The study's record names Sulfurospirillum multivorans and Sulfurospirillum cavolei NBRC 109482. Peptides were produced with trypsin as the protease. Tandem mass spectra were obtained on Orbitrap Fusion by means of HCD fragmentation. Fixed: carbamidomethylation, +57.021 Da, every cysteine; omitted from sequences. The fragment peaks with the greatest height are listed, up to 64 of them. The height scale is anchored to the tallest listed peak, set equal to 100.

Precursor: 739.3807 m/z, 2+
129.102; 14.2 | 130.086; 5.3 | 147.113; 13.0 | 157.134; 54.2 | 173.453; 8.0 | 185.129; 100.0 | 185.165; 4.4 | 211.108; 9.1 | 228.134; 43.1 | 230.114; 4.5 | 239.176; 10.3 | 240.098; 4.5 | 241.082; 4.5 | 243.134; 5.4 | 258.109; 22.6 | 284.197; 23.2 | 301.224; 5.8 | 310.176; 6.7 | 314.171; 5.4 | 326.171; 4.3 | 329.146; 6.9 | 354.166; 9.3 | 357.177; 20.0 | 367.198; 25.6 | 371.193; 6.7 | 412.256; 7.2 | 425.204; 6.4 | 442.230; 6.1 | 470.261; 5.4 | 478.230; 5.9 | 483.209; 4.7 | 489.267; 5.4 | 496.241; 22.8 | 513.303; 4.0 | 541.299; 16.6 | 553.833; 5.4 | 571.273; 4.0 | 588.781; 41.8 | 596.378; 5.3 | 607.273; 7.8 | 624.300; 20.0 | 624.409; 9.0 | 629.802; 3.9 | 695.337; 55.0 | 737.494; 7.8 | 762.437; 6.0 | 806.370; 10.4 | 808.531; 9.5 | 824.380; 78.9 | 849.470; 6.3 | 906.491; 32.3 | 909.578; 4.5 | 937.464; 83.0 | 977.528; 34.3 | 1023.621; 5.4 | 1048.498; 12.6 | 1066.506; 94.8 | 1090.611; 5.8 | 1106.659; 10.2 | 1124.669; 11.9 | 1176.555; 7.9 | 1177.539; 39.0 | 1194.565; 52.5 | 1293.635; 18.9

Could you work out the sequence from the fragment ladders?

The precursor m/z of 739.3807 at charge 2+ translates to a neutral mass of 1476.747 Da.

y ladder, starting at 19.018 for water plus a proton, read from the C-terminus:
y1 147.113: +128.095 = K
y2 310.176: +163.063 = Y
y3 367.198: +57.022 = G
y4 496.241: +129.043 = E
y5 624.300: +128.059 = Q
y6 695.337: +71.037 = A
y7 824.380: +129.043 = E
y8 937.464: +113.084 = L/I
y9 1066.506: +129.042 = E
y10 1194.565: +128.059 = Q
y11 1293.635: +99.070 = V
The whole peptide (MH+) lies 184.12 above the last y ion, matching a mass that would fit A + L/I

b series from the N-terminal end, starting value H+ (1.007):
b2 185.129: +184.122 = a mass that would fit A + L/I
b3 284.197: +99.068 = V
b4 412.256: +128.059 = Q
b5 541.299: +129.043 = E

Combined: [184.122 Da]VQELEAQEGYK. These steps give only the mass of each gap. L = Leu or Ile.

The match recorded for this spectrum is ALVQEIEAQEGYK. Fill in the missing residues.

184.122 Da is AL, whose residues add up to 184.121.
The whole peptide comes to 1476.746 Da, against 1476.747 measured.

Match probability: 0.99
Ions assigned: 129.102 y1-H2O; 130.086 y1-NH3; 147.113 y1; 157.134 a2; 185.129 b2; 228.134 internal VQ; 230.114 internal QE-CO; 240.098 internal QE-H2O; 243.134 internal EI; 258.109 internal QE; 284.197 b3; 310.176 y2; 314.171 internal IEA; 329.146 internal EAQ; 357.177 internal VQE; 367.198 y3; 371.193 internal QEI; 412.256 b4; 442.230 internal IEAQ; 470.261 internal LVQE; 478.230 y4-H2O; 496.241 y4; 513.303 a5; 541.299 b5; 588.781 y10-H2O^2+; 607.273 y5-NH3; 624.300 y5; 695.337 y6; 806.370 y7-H2O; 824.380 y7; 937.464 y8; 1048.498 y9-H2O; 1066.506 y9; 1176.555 y10-H2O; 1177.539 y10-NH3; 1194.565 y10; 1293.635 y11